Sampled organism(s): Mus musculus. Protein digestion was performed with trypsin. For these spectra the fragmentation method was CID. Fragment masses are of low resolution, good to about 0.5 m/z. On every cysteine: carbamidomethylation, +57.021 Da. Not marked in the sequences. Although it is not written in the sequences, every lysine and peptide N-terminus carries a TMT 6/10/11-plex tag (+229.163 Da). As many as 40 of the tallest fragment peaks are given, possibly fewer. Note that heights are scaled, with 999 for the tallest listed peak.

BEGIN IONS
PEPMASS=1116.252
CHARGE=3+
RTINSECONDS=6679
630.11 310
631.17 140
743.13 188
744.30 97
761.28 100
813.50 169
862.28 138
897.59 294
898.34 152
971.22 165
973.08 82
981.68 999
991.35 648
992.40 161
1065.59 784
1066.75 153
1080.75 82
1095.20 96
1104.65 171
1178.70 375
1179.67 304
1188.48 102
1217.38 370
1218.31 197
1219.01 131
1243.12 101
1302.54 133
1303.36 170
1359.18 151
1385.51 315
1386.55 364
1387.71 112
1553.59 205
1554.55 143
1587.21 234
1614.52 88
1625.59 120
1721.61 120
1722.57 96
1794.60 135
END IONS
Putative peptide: EFLAATEPEPAPAPAPEEWLDILGN[+0.9840]GLLR
Conf.: very likely
Formula: C151[13C]4H237N34[15N]O47 | Intensity explained: 76% | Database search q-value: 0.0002 | Taxon: Mus musculus | Observed mass: 3345.734 Da | Residues the ladder does not order: E1-A5, P8-E9, P10-A11, P12-A13, P14-A15, P16-L20, D21-I22, G24-L28
Annotation: 630.11 is y6 | 631.17 is y6 iso1 | 743.13 is y7 or b5-H2O | 761.28 is b5 | 813.50 is y14++ | 862.28 is b6 | 897.59 is y16++ | 971.22 is y9 | 981.68 is y18++ | 991.35 is b7 | 992.40 is b7 iso1 | 1065.59 is y20++ | 1178.70 is y22++ | 1188.48 is b20++ | 1217.38 is b9 | 1218.31 is b9 iso1 | 1243.12 is y23++ | 1302.54 is b22++ | 1359.18 is b23++ | 1385.51 is b11 | 1553.59 is b13 | 1554.55 is b13 iso1 | 1587.21 is b28++ | 1625.59 is y14 | 1721.61 is b15 | 1722.57 is b15 iso1